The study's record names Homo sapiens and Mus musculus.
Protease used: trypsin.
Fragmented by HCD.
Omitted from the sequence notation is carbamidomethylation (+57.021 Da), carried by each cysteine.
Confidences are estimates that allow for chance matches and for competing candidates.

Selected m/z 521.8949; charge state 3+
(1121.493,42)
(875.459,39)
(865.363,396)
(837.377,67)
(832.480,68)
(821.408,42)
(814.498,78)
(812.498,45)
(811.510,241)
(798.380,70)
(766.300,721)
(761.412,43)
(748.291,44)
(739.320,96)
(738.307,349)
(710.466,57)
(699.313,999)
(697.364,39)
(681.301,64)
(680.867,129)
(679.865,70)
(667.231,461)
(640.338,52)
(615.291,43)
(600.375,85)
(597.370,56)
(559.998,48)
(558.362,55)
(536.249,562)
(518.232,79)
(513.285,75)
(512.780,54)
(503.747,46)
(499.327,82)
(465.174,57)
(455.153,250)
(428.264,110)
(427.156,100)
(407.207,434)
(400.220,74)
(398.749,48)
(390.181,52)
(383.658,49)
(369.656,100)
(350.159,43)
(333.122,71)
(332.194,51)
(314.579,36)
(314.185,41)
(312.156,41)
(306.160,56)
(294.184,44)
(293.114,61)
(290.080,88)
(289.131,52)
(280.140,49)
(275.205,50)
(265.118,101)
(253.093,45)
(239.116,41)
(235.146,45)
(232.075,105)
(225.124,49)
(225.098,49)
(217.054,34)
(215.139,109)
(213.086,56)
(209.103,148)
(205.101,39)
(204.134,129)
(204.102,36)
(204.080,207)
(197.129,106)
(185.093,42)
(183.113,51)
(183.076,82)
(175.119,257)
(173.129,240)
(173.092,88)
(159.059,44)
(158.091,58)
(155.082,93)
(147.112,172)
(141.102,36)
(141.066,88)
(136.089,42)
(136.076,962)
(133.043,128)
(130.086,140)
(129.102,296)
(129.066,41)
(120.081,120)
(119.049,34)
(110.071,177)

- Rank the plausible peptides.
  SDDHPDVVYETMR, 99%

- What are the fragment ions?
  110.071: Imm-H, 136.076: Imm-Y, 158.091: y1-NH3, 175.119: y1, 185.093: internal PD-CO, 213.086: internal PD, 225.098: internal DH-CO, 253.093: internal DH, 265.118: internal YE-CO, 289.131: y2-NH3, 293.114: internal YE, 306.160: y2, 312.156: internal PDV, 350.159: y5++, 383.658: b7++, 390.181: y3-NH3, 407.207: y3, 427.156: a4, 455.153: b4, 465.174: internal DDHP, 536.249: y4, 615.291: y10-NH3++, 667.231: b6, 699.313: y5, 738.307: a7, 748.291: b7-H2O, 766.300: b7, 798.380: y6, 837.377: a8, 865.363: b8

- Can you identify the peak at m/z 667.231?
  Ion: b6. m/z: 667.231. Corresponds to the first 6 residues (SDDHPD), charge 1+.